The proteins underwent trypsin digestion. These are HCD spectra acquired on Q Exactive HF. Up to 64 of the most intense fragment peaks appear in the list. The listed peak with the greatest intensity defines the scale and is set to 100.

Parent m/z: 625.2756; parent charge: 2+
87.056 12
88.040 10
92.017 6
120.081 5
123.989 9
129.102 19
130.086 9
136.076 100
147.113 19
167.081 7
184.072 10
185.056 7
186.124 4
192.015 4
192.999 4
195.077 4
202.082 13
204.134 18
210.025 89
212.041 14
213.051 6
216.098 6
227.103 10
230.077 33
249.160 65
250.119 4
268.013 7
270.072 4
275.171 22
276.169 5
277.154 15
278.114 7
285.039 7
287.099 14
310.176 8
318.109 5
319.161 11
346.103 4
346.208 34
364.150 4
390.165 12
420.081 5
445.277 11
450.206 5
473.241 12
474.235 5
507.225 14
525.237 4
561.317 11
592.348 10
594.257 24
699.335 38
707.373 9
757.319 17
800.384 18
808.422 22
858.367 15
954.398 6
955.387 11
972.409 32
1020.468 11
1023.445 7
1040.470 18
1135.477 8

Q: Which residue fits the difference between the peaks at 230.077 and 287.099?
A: They sit 57.022 apart, and that matches glycine (G) (residue mass 57.021).

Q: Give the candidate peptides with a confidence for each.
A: NDGYTPEYYK (prob. 90%)

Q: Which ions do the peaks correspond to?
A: y1 at 147.113 | y2 at 310.176 | y3 at 473.241 | y5 at 699.335 | y6 at 800.384 | y8 at 1020.468 | b2 at 230.077 | b3 at 287.099 | y1-H2O at 129.102 | y1-NH3 at 130.086 | b2-NH3 at 213.051 | b3-NH3 at 270.072 | a1 at 87.056 | a2 at 202.082 | int. PEY at 390.165 | immonium D at 88.040 | immonium Y at 136.076
Probable second peptide in the scan: LYNTYSGMGDK [z=2] - b2 at 277.154 | y3 at 319.161 | y5 at 507.225 | y6 at 594.257 | y7 at 757.319 | y8 at 858.367 | y9 at 972.409 | y10 at 1135.477